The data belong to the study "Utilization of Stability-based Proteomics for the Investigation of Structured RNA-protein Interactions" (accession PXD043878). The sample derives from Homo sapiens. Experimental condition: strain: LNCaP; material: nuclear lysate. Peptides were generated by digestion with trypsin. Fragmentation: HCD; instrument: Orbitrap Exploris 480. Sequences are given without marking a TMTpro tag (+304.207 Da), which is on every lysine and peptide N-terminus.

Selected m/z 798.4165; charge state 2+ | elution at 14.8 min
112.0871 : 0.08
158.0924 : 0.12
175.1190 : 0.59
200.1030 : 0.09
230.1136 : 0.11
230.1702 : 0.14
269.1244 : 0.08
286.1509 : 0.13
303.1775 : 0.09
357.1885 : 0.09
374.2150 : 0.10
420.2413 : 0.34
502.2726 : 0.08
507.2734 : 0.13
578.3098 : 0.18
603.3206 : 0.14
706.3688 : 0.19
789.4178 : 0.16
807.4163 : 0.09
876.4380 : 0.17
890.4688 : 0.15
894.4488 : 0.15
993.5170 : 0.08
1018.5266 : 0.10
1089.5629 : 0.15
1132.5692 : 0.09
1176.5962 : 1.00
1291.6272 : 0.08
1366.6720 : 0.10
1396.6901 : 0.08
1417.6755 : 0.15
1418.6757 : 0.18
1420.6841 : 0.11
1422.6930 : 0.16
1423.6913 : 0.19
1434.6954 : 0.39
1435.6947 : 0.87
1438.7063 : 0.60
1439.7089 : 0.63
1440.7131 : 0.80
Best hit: DSAQTSVTQAQR
Reliability: near certain, 99%
Formula: C58[13C]7H111N19[15N]2O25
Monoisotopic mass: 1594.8236 Da
Precursor mass error: -3.2 ppm
Cleavages seen: 11 of 11
Organism: Homo sapiens
Observed mass: 1594.818 Da
Peak identities:
112.0871	imm(R-NH3)
158.0924	y1-NH3
175.1190	y1
200.1030	internal-AQ
230.1136	internal-QT
286.1509	y2-NH3
303.1775	y2
357.1885	y3-NH3
374.2150	y3
420.2413	b1
502.2726	y4
507.2734	b2
578.3098	b3
603.3206	y5
706.3688	b4
789.4178	y7
807.4163	b5
876.4380	b6-H2O
890.4688	y8
894.4488	b6
993.5170	b7
1018.5266	y9
1089.5629	y10
1176.5962	y11